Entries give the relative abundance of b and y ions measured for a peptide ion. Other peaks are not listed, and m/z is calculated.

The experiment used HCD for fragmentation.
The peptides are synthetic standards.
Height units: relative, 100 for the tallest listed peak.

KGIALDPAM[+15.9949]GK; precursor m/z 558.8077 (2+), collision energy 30
147.113: I = 24 (y_1)
186.124: I = 14 (b_2)
204.134: I = 21 (y_2)
299.208: I = 19 (b_3)
348.208: I = 3 (b_7²⁺)
351.170: I = 14 (y_3)
370.245: I = 18 (b_4)
422.207: I = 3 (y_4)
483.329: I = 15 (b_5)
519.260: I = 100 (y_5)
598.356: I = 79 (b_6)
634.286: I = 23 (y_6)
747.371: I = 18 (y_7)
766.446: I = 10 (b_8)
818.408: I = 27 (y_8)
913.481: I = 10 (b_9)
931.492: I = 9 (y_9)
970.503: I = 6 (b_10)
988.513: I = 33 (y_10)

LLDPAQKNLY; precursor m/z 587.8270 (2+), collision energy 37
182.081: I = 53 (y_1)
227.175: I = 100 (b_2)
295.165: I = 12 (y_2)
342.202: I = 53 (b_3)
409.208: I = 7 (y_3)
417.229: I = 34 (y_7²⁺)
439.255: I = 8 (b_4)
537.303: I = 59 (y_4)
638.351: I = 9 (b_6)
665.362: I = 19 (y_5)
736.399: I = 20 (y_6)
766.446: I = 8 (b_7)
833.452: I = 68 (y_7)
880.489: I = 20 (b_8)
948.479: I = 12 (y_8)

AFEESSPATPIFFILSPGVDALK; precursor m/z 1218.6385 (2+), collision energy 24
147.113: I = 5 (y_1)
219.113: I = 21 (b_2)
260.197: I = 2 (y_2)
331.234: I = 10 (y_3)
348.155: I = 12 (b_3)
446.261: I = 5 (y_4)
477.198: I = 19 (b_4)
564.230: I = 10 (b_5)
651.262: I = 24 (b_6)
699.404: I = 100 (y_7)
786.436: I = 83 (y_8)
819.352: I = 5 (b_8)
893.511: I = 14 (y_17²⁺)
899.520: I = 40 (y_9)
920.400: I = 29 (b_9)
1012.604: I = 21 (y_10)
1130.536: I = 5 (b_11)
1159.672: I = 21 (y_11)
1306.741: I = 19 (y_12)
1424.673: I = 5 (b_13)
1516.877: I = 79 (y_14)
1617.925: I = 12 (y_15)

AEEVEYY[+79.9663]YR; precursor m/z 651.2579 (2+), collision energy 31
175.119: I = 15 (y_1)
201.087: I = 100 (b_2)
330.130: I = 66 (b_3)
338.182: I = 14 (y_2)
372.641: I = 4 (y_4²⁺)
429.198: I = 7 (b_4)
437.163: I = 2 (y_5²⁺)
486.697: I = 3 (y_6²⁺)
558.241: I = 2 (b_5)
581.212: I = 39 (y_3)
744.275: I = 98 (y_4)
873.318: I = 57 (y_5)
972.386: I = 74 (y_6)
1101.429: I = 30 (y_7)

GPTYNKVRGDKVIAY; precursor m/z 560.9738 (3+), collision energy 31
155.081: I = 37 (b_2)
182.081: I = 100 (y_1)
253.118: I = 71 (y_2)
256.129: I = 23 (b_3)
366.202: I = 5 (y_3)
419.193: I = 2 (b_4)
458.754: I = 3 (b_8²⁺)
461.261: I = 2 (y_8²⁺)
510.795: I = 3 (y_9²⁺)
533.235: I = 1 (b_5)
544.778: I = 7 (b_10²⁺)
574.843: I = 4 (y_10²⁺)
593.366: I = 2 (y_5)
608.825: I = 20 (b_11²⁺)
631.864: I = 13 (y_11²⁺)
658.359: I = 31 (b_12²⁺)
713.396: I = 23 (y_12²⁺)
714.902: I = 26 (b_13²⁺)
750.420: I = 15 (b_14²⁺)
760.399: I = 3 (b_7)
763.920: I = 33 (y_13²⁺)
765.414: I = 3 (y_7)
916.500: I = 1 (b_8)
1088.548: I = 1 (b_10)

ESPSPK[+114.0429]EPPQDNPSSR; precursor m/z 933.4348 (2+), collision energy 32
446.236: I = 9 (y_4)
499.239: I = 6 (y_9²⁺)
560.279: I = 16 (y_5)
675.306: I = 3 (y_6)
733.355: I = 48 (y_12²⁺)
740.357: I = 2 (b_6)
776.871: I = 2 (y_13²⁺)
825.398: I = 8 (y_14²⁺)
869.400: I = 10 (b_7)
900.417: I = 8 (y_8)
997.470: I = 100 (y_9)
1126.512: I = 16 (y_10)
1368.650: I = 2 (y_11)
1465.703: I = 7 (y_12)

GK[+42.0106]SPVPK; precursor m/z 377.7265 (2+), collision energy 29
147.113: I = 12 (y_1)
220.647: I = 1 (y_4²⁺)
228.134: I = 26 (b_2)
244.166: I = 100 (y_2)
315.166: I = 14 (b_3)
343.234: I = 4 (y_3)
349.216: I = 1 (y_6²⁺)
412.219: I = 2 (b_4)
440.287: I = 5 (y_4)
511.287: I = 3 (b_5)
527.319: I = 23 (y_5)

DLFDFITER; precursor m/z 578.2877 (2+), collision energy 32
175.119: I = 10 (y_1)
229.118: I = 40 (b_2)
304.162: I = 3 (y_2)
376.187: I = 6 (b_3)
405.209: I = 30 (y_3)
464.232: I = 1 (y_7²⁺)
491.214: I = 7 (b_4)
518.293: I = 32 (y_4)
638.282: I = 2 (b_5)
665.362: I = 72 (y_5)
780.389: I = 96 (y_6)
927.457: I = 100 (y_7)